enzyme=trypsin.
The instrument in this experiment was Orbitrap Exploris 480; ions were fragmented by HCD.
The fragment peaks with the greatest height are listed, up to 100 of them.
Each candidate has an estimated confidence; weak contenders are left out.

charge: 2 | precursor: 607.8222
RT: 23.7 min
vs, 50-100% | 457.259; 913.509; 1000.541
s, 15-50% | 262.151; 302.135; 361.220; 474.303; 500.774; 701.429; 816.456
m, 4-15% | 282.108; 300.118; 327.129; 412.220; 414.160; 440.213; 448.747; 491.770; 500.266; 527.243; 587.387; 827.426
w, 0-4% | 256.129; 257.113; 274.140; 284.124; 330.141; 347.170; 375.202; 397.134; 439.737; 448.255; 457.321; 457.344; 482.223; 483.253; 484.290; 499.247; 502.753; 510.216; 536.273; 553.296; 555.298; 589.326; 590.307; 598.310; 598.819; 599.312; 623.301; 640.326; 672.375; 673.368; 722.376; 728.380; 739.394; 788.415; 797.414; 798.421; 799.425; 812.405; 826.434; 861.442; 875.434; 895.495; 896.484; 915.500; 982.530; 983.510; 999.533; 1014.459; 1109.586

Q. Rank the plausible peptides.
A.
1) DVSPDNILVSR (high, 99%)

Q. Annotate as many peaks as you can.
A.
  262.151 y2
  361.220 y3
  474.303 y4
  587.387 y5
  701.429 y6
  816.456 y7
  913.509 y8
  457.259 y8^2
  1000.541 y9
  500.774 y9^2
  302.135 b3
  799.425 y7-NH3
  895.495 y8-H2O
  896.484 y8-NH3
  448.255 y8-H2O^2
  448.747 y8-NH3^2
  982.530 y9-H2O
  983.510 y9-NH3
  491.770 y9-H2O^2
  284.124 b3-H2O
  274.140 a3
  598.819 precursor-H2O^2
  599.312 precursor-NH3^2
  282.108 int SPD-H2O
  300.118 int SPD
  327.129 int PDN
  414.160 int SPDN
  440.213 int PDNI
  553.296 int PDNIL

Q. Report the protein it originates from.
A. Serine/threonine-protein kinase pkn6 (pkn6, P54738), residues 143 to 153; it is shared, with other genes numbering 2.

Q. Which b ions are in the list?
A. b3.

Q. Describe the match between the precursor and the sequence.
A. Error in ppm: -0.3 (calculated m/z 607.8224).

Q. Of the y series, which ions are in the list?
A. y2, y3, y4, y5, y6, y7, y8 and y9.